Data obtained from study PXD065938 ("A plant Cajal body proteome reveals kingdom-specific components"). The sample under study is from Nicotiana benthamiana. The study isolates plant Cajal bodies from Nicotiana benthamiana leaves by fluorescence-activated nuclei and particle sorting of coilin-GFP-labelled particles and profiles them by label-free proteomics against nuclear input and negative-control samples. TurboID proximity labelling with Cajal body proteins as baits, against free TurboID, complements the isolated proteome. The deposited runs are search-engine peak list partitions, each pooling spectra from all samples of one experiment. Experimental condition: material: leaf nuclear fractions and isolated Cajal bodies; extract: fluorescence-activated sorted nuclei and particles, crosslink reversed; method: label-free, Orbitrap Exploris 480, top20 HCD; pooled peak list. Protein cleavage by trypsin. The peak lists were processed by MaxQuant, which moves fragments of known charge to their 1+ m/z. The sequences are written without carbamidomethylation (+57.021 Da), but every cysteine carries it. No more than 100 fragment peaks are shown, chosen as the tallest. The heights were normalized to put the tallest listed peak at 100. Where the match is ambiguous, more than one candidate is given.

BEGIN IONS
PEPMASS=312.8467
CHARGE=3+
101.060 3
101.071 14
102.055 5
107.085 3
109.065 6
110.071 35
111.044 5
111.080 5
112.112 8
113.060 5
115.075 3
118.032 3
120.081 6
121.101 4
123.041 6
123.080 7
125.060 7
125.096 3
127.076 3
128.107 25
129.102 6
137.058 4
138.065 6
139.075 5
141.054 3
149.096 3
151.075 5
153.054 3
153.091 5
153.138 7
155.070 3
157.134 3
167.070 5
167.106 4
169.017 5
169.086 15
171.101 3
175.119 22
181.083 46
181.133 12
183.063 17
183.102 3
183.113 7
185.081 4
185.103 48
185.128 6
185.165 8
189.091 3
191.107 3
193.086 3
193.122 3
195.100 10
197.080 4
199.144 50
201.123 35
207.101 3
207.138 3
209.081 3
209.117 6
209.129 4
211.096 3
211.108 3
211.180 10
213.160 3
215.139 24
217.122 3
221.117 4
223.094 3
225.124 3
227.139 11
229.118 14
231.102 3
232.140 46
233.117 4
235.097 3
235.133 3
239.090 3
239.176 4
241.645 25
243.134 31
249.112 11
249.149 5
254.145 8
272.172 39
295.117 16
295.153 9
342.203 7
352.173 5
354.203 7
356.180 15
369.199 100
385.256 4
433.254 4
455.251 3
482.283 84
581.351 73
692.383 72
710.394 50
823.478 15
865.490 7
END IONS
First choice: (+42.01)-ALEVIHGR [80%]; else other [20%]
Observed mass: 935.518 Da
Peak labels: 102.06 imm(E), 110.07 imm(H), 175.12 y1, 185.10 y3++, 185.17 int VI-CO, 199.14 a2, 201.12 int EV-CO, 209.13 b2-H2O, 211.11 int EV-H2O, 213.16 int VI, 215.14 int LE-CO, 225.12 int LE-H2O, 227.14 b2, 229.12 int EV, 232.14 y2, 241.65 y4++, 243.13 int LE, 342.20 int LEV, 352.17 y3-NH3, 356.18 b3, 369.20 y3, 455.25 b4, 482.28 y4, 581.35 y5, 692.38 y6-H2O, 710.39 y6, 823.48 y7